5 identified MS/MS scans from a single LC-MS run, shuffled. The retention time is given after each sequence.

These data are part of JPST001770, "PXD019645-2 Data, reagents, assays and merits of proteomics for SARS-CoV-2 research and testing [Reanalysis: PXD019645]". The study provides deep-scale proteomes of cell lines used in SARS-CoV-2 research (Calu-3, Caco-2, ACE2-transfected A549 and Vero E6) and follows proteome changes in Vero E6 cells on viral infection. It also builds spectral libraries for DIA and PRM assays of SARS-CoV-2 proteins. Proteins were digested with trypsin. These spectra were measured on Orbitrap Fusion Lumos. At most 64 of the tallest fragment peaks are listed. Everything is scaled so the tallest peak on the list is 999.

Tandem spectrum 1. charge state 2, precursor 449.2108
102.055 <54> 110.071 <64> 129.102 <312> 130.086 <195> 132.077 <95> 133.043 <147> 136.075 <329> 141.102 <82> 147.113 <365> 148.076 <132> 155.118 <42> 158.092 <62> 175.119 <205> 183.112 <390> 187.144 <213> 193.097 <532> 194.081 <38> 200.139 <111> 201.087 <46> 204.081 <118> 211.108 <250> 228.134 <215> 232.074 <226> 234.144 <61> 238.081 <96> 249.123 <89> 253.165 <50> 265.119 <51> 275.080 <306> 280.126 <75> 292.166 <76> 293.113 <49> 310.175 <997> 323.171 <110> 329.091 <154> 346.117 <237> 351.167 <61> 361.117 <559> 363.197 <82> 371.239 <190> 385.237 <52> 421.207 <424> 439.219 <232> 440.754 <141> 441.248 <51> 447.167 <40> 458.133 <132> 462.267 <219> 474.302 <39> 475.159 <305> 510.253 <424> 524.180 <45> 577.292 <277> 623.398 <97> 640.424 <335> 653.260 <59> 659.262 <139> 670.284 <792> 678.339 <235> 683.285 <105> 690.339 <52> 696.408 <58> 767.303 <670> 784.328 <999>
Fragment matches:
102.06  imm. E
129.10  y1-H2O
130.09  y1-NH3
133.04  imm. C(cam)
136.08  imm. Y
147.11  y1
200.14  a2
201.09  internal AE
204.08  internal C[+57.0215]A-CO
211.11  b2-NH3
228.13  b2
232.07  internal C[+57.0215]A
265.12  internal EY-CO
275.08  internal NC[+57.0215]
292.17  y2-H2O
293.11  internal EY
310.18  y2
346.12  internal NC[+57.0215]A
361.12  internal C[+57.0215]AE
421.21  y3-H2O
439.22  y3
475.16  internal NC[+57.0215]AE
510.25  y4
524.18  internal C[+57.0215]AEY
653.26  y5-NH3
670.28  y5
767.30  y6-NH3
784.33  y6
First choice: LNC[+57.0215]AEYK
ID confidence: 0.99
Retention time: 4.0 min

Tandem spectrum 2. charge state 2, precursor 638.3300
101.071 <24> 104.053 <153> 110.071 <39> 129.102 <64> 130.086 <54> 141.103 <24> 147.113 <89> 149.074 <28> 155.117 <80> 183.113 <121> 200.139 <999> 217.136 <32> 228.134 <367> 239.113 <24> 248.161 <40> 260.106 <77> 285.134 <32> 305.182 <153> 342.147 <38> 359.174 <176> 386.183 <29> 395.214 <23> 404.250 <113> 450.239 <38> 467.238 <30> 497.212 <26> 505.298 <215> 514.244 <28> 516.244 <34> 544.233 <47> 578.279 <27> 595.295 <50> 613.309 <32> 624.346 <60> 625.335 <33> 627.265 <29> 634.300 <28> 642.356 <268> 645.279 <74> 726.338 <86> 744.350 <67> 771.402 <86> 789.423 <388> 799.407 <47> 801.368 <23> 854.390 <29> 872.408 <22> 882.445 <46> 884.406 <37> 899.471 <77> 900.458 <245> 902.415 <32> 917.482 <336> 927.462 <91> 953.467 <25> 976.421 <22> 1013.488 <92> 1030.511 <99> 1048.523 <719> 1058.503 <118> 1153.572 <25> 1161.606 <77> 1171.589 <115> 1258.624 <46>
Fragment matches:
101.07  imm. Q
104.05  imm. M
110.07  imm. H
129.10  y1-H2O
130.09  y1-NH3
147.11  y1
200.14  a2
228.13  b2
239.11  internal HT
248.16  y2
260.11  internal MQ
285.13  internal FH
305.18  y3
342.15  b3-NH3
359.17  b3
386.18  b6²⁺
395.21  y7²⁺
404.25  y4
450.24  y8-H2O²⁺
505.30  y5
514.24  internal QFHT
544.23  internal MQFH
624.35  y6-H2O
625.34  y6-NH3
634.30  b5
642.36  y6
789.42  y7
854.39  b7-H2O
872.41  b7
899.47  y8-H2O
900.46  y8-NH3
917.48  y8
953.47  b8-H2O
1030.51  y9-H2O
1048.52  y9
1161.61  y10
First choice: NLMQFHTVGTK
ID confidence: 0.99
Retention time: 7.7 min

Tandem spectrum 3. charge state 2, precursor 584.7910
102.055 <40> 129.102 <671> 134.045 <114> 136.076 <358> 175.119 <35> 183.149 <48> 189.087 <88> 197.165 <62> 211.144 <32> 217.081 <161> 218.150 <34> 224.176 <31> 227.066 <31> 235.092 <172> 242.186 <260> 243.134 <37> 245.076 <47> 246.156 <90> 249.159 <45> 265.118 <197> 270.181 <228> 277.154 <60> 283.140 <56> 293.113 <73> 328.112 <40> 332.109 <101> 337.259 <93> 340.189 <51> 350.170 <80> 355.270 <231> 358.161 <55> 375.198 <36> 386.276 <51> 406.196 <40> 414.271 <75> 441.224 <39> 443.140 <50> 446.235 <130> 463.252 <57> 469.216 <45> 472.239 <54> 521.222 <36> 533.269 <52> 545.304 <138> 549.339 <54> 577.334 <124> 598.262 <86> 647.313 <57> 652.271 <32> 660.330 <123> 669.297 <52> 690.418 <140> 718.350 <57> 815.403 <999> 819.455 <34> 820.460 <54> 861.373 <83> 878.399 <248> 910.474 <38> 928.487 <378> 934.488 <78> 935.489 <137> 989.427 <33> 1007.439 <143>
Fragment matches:
102.06  imm. E
134.05  y1
136.08  imm. Y
211.14  b2-NH3
217.08  y2-H2O
235.09  y2
332.11  y3-H2O
386.28  a4
414.27  b4
549.34  a5
577.33  b5
690.42  b6
819.46  b7
934.49  b8
First choice: KVSVYLEDTD
ID confidence: 0.99
Retention time: 8.6 min

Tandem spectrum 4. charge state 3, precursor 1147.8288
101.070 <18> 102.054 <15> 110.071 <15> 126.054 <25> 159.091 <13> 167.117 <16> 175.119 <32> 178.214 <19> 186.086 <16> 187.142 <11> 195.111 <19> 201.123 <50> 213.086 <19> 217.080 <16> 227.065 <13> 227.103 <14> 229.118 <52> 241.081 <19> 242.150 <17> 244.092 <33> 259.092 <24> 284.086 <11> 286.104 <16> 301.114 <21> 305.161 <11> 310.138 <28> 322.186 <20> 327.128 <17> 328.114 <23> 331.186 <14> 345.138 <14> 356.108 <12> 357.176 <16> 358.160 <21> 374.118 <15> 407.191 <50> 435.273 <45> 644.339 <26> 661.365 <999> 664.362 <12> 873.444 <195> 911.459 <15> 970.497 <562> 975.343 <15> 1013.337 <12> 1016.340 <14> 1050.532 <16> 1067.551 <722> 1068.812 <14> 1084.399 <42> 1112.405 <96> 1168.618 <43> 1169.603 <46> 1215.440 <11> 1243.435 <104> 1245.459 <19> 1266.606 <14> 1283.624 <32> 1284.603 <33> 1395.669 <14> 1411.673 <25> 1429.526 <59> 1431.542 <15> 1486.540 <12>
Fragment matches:
101.07  imm. Q
102.05  imm. E
110.07  imm. H
159.09  imm. W
167.12  internal PP-CO
175.12  y1
186.09  internal GQ
195.11  internal PP
201.12  a2
213.09  internal PD
217.08  internal DT
227.10  internal PE
229.12  b2
241.08  internal EE-H2O
242.15  internal LQ
244.09  internal QD
259.09  internal EE
301.11  internal GQD
305.16  y2-NH3
310.14  internal PPD
322.19  y2
327.13  internal QDT-H2O
331.19  y5²⁺
345.14  internal QDT
356.11  internal EED-H2O
357.18  internal LQD
358.16  b3
374.12  internal EED
407.19  internal PPPD
435.27  y3
644.34  y5-NH3
661.37  y5
873.44  y7
970.50  y8
975.34  b8
1050.53  y9-NH3
1067.55  y9
1084.40  a9
1112.41  b9
1215.44  a10
1243.44  b10
1266.61  y11-NH3
1283.62  y11
1411.67  y12
1429.53  b11
1486.54  b12
First choice: VEEEDEEDHMWGQDSTLQDTPPPDPEIFR
ID confidence: 0.99
Retention time: 13.4 min

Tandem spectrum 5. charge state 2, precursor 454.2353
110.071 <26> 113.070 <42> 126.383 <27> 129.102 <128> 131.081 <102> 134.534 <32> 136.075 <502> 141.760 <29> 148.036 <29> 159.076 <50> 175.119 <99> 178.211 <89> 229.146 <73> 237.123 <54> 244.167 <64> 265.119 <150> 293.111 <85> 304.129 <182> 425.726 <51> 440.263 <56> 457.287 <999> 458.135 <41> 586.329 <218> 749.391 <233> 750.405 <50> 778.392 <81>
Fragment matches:
131.08  a2
136.08  imm. Y
159.08  b2
175.12  y1
229.15  y4²⁺
237.12  internal TY-CO
265.12  internal TY
293.11  internal YE
304.13  b3-H2O
425.73  y7²⁺
440.26  y4-NH3
457.29  y4
586.33  y5
749.39  y6
First choice: GTYEPGKR
ID confidence: 0.99
Retention time: 2.4 min